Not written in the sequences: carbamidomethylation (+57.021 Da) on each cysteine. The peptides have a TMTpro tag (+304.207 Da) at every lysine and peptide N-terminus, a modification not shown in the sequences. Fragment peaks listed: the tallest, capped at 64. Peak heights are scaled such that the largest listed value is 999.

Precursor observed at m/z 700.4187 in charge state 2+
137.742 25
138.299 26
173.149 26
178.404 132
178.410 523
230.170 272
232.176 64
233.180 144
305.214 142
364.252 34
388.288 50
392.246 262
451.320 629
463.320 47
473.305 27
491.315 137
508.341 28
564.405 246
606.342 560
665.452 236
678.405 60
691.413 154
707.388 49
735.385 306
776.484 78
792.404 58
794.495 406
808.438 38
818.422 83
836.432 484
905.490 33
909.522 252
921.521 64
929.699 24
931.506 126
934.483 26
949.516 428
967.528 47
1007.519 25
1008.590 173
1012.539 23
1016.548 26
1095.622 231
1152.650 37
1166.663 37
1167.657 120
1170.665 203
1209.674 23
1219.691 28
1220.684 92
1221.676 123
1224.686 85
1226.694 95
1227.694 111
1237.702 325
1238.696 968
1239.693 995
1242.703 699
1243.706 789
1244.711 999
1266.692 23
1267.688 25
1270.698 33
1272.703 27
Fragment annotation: [(451.320, "y1 +K"), (564.405, "y2 +I"), (665.452, "y3 +T"), (794.495, "y4 +E"), (909.522, "y5 +D"), (1008.590, "y6 +V"), (392.246, "b1 +S"), (491.315, "b2 +V"), (606.342, "b3 +D"), (735.385, "b4 +E"), (836.432, "b5 +T"), (949.516, "b6 +I"), (776.484, "y4-H2O"), (473.305, "b2-H2O"), (818.422, "b5-H2O"), (931.506, "b6-H2O"), (364.252, "a1"), (463.320, "a2"), (707.388, "a4"), (808.438, "a5"), (921.521, "a6"), (691.413, "prec-H2O++"), (305.214, "intact tag")]
Sequences that fit:
1. SVDETIK, high
Mods: only the fixed ones; Share of listed intensity explained: 39%; Species: Homo sapiens; Observed mass: 1398.823 Da; Peptide ends: one end was not made by the enzyme; Order not shown by the fragments: none

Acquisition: Sampled organism(s): Homo sapiens. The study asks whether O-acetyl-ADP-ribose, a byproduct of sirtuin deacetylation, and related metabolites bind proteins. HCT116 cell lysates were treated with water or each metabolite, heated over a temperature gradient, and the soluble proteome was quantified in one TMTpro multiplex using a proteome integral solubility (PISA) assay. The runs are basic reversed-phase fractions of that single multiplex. Experimental condition: strain: HCT116; material: cell lysate; extract: soluble fraction after 48-58 °C heat gradient; multiplexed treatments: water control, O-acetyl-ADP-ribose, ADP-ribose, nicotinamide, NAD, AMP (1 mM each). The sample was digested using trypsin. Peptides were fragmented with HCD and the spectra were recorded on Orbitrap Fusion Lumos.